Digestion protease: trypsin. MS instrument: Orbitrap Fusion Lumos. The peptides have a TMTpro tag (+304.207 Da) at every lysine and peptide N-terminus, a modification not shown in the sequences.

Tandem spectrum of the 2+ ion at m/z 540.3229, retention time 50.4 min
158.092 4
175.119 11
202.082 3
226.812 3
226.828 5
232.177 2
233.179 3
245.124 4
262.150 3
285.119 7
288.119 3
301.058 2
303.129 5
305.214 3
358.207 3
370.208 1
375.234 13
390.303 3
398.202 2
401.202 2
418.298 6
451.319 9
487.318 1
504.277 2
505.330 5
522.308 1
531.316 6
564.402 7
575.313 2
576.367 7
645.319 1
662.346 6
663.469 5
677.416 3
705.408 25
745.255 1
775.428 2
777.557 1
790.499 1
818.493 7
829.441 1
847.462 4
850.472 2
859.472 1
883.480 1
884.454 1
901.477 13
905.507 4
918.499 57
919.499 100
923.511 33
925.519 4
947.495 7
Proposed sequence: LSAELSR
Probability: 99%
Mods: only the fixed ones
Elemental formula: C40[13C]7H83N11[15N]2O15
Explained intensity: 30%
Bond coverage: 6 of 6
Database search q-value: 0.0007
Observed mass: 1078.631 Da
Interpreted peaks: 175.119 [y1], 262.150 [y2], 375.234 [y3], 504.277 [y4], 575.313 [y5], 662.346 [y6], 418.298 [b1], 505.330 [b2], 576.367 [b3], 705.408 [b4], 818.493 [b5], 158.092 [y1-NH3], 245.124 [y2-NH3], 358.207 [y3-NH3], 645.319 [y6-NH3], 487.318 [b2-H2O], 390.303 [a1], 677.416 [a4], 790.499 [a5], 531.316 [parent-H2O 2+], 288.119 [int(SAE)], 401.202 [int(SAEL)], 305.214 [whole tag]